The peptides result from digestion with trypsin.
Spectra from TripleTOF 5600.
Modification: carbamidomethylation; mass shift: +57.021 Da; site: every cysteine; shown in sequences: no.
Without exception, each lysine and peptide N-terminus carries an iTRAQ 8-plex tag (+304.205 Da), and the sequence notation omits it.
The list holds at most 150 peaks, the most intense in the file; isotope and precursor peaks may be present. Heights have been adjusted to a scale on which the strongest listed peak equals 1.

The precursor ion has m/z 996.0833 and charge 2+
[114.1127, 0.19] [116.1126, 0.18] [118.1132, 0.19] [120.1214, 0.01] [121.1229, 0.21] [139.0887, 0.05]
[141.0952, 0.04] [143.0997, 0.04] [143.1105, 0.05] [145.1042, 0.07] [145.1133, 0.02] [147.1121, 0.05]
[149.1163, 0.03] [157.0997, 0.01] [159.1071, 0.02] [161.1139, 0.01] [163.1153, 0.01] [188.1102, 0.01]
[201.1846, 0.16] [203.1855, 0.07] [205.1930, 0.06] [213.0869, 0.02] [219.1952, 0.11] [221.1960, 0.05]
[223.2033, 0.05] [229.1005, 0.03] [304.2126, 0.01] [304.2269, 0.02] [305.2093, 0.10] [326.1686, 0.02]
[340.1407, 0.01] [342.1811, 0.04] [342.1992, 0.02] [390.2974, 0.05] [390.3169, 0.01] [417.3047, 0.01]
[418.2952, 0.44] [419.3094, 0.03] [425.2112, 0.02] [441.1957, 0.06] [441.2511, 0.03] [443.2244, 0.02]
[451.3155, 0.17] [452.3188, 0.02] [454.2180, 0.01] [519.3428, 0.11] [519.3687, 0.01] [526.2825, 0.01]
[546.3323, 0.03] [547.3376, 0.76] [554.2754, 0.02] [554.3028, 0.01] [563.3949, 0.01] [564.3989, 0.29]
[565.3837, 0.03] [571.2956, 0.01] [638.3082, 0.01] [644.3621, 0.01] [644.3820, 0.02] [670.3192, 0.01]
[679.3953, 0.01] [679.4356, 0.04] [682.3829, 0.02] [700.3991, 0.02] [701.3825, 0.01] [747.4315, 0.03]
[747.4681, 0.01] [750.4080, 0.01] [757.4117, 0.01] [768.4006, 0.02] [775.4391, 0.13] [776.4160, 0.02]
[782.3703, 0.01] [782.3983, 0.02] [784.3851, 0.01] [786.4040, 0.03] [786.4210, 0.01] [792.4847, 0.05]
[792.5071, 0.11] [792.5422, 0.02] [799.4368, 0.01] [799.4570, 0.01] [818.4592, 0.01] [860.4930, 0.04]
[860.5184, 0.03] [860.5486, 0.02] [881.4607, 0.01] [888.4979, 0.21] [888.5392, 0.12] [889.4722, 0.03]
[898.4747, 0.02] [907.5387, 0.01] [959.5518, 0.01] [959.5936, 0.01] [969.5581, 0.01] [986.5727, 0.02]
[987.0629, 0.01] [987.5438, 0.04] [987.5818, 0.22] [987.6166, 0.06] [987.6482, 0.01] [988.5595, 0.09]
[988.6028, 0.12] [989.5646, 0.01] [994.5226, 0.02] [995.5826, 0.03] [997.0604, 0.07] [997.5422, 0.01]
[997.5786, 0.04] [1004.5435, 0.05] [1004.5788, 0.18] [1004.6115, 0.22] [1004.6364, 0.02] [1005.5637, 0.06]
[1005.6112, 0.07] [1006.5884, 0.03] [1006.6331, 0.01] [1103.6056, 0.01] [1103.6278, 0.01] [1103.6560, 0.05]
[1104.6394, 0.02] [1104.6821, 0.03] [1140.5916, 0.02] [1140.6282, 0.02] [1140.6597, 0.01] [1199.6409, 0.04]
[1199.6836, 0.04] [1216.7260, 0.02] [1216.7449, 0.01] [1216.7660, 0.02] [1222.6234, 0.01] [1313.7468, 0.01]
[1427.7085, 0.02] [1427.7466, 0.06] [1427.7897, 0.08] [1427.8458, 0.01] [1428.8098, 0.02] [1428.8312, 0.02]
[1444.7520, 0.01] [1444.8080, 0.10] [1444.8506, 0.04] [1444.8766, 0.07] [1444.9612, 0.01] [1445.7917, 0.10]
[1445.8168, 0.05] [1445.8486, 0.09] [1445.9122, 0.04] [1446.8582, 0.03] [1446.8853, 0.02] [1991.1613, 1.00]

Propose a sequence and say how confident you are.
  LEPMIVPDLDLK: confident

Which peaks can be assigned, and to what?
114.1127 reporter | 116.1126 reporter | 118.1132 reporter | 120.1214 reporter | 121.1229 reporter | 305.2093 tag ion | 326.1686 internal PDL | 342.1811 internal PMI | 342.1992 internal LDL | 390.2974 a1 | 418.2952 b1 | 441.1957 internal PDLD | 441.2511 internal PMIV | 451.3155 y1 | 452.3188 y1 M+1 | 519.3428 a2 | 547.3376 b2 | 564.3989 y2 | 644.3820 b3 | 679.4356 y3 | 747.4315 a4 | 757.4117 b4-H2O | 775.4391 b4 | 792.5071 y4 | 860.5184 a5 | 888.4979 b5 | 907.5387 y5 | 969.5581 b6-H2O | 986.5727 y6-H2O | 987.5818 b6 | 1004.5788 y6 | 1103.6560 y7 | 1199.6836 b8 | 1216.7260 y8 | 1427.7897 b10 | 1444.8506 y10 | 1991.1613 precursor

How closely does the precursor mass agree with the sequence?
That is an error of -5.7 ppm, since the calculated m/z is 996.0890.

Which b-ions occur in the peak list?
b1, b2, b3, b4, b5, b6, b8 and b10.

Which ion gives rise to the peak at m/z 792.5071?
The ion y4 gives the peak at m/z 792.5071; it corresponds to the last 4 residues (LDLK), charge 1+.

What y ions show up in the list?
y1, y2, y3, y4, y5, y6, y7, y8 and y10.